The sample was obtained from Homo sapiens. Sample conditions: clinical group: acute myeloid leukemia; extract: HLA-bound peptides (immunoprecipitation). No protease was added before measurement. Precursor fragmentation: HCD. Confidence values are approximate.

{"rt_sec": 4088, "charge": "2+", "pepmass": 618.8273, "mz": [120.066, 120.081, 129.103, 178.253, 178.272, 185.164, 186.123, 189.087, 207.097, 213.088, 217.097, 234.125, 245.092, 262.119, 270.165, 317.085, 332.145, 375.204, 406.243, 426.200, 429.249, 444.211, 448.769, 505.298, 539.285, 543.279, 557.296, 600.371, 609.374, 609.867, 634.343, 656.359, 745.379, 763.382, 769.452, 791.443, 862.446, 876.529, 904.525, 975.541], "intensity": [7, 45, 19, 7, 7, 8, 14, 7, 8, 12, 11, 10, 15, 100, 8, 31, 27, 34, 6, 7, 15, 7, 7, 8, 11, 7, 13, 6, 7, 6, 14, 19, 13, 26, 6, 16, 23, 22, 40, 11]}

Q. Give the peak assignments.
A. 120.066 y1+, 207.097 y2+, 505.298 y5+, 634.343 y6+, 763.382 y7+, 862.446 y8+, 975.541 y9+, 262.119 b2+, 375.204 b3+, 189.087 y2-H2O+, 745.379 y7-H2O+, 245.092 b2-NH3+, 234.125 a2+, 186.123 int GK, 444.211 int EEGK, 120.081 F immonium

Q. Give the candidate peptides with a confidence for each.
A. FNLVEEGKIST
Est. probability: 0.99

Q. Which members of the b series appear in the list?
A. b2 and b3.